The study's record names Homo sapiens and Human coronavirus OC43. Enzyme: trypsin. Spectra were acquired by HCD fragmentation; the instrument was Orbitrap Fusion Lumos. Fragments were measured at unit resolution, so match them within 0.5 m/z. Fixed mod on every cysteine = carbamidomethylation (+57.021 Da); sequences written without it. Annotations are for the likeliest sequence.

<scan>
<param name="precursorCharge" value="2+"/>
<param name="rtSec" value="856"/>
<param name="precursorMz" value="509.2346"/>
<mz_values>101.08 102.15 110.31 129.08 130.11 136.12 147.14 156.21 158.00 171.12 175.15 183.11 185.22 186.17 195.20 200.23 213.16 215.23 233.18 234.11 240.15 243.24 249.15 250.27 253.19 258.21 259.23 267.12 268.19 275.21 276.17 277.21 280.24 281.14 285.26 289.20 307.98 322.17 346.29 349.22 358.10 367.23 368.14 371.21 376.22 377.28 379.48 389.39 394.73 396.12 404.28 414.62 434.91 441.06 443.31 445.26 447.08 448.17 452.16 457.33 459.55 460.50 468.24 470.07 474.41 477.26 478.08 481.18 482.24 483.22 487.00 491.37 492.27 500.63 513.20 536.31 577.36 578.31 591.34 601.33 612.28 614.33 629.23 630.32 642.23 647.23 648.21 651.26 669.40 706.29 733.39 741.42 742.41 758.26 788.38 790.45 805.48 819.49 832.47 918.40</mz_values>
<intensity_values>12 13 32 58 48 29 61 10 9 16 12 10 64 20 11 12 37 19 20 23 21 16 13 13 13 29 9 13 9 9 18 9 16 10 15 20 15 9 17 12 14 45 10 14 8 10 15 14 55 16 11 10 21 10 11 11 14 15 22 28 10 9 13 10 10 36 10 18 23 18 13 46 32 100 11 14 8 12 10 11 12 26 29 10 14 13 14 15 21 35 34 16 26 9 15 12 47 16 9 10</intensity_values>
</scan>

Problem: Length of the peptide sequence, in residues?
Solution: Peptide length = 8 residues.

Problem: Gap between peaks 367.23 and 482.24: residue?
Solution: It works out to 115.01, which fits aspartate (D) (residue mass 115.03).

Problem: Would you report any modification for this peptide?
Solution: Nope.

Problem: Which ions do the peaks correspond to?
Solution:
mz,ion
500.63,parent-H2O++
147.14,y1+
129.08,y1-H2O+
394.73,y6++
367.23,b3+
213.16,b2-NH3+
110.31,immonium H
629.23,b5+
258.21,y2-H2O+
742.41,b6+
482.24,b4+
276.17,y2+
788.38,y6+
536.31,y4+
389.39,y3+
612.28,b5-NH3+
349.22,b3-H2O+
630.32,b5+ 13C
368.14,b3+ 13C

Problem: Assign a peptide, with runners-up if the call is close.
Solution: {"NDHDFLEK": "99%"}

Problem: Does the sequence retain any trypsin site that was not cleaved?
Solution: It has none.

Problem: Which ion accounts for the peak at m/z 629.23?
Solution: The peak at m/z 629.23 comes from b5+, that is, the first 5 residues (NDHDF), charge 1+.

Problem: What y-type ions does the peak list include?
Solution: y1, y2, y3, y4 and y6.